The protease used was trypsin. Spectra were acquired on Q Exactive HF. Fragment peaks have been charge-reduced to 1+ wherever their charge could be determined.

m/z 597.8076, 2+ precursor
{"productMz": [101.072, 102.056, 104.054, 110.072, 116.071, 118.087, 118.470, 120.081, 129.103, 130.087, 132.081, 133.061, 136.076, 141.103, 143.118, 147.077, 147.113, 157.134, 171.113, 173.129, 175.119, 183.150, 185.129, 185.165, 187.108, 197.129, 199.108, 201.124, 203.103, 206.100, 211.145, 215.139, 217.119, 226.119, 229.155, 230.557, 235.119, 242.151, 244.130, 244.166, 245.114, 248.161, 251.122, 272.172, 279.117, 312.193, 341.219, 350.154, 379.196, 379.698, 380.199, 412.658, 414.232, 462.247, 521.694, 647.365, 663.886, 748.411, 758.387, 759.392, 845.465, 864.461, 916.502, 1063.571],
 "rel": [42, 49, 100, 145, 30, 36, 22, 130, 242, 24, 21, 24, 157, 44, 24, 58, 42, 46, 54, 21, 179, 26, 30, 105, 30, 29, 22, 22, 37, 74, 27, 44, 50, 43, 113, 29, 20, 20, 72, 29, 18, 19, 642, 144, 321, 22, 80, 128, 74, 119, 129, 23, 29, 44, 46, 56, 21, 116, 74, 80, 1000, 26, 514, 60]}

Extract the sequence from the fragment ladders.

For the precursor at m/z 597.8076 in charge state 2+, the neutral mass is 1193.601 Da.

Reading the y ions from the C-terminus, with water plus a proton (19.018) as the start:
y1 175.119: +156.101 = R
y3 462.247: +287.128 = tentatively M + R, or T + W, order unknown
y4 647.365: +185.118 = K(+57.02)
y5 748.411: +101.046 = T
y6 845.465: +97.054 = P
y7 916.502: +71.037 = A
y8 1063.571: +147.069 = F
Between the last y ion and the whole peptide (MH+): 131.04 = M

b ladder from the N-terminus, baseline proton = 1.007:
b2 279.117: +278.110 = tentatively D + Y, or F + M, order unknown
b3 350.154: +71.037 = A

That gives MFAPTK(cam)[287.128 Da]R; these steps do not settle the rest.

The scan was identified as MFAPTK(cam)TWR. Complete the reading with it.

TW weighs 287.127, for the gap of 287.128.
Peptide mass: 1193.602 Da (calculated).

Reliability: 90%
Fragment matches: y1 = 175.119, y3 = 462.247, y4 = 647.365, y5 = 748.411, y6 = 845.465, y7 = 916.502, y8 = 1063.571, b2 = 279.117, b3 = 350.154, y6-H2O++ = 414.232, a2 = 251.122, int(PT-CO) = 171.113, int(PT) = 199.108, M immonium = 104.054, F immonium = 120.081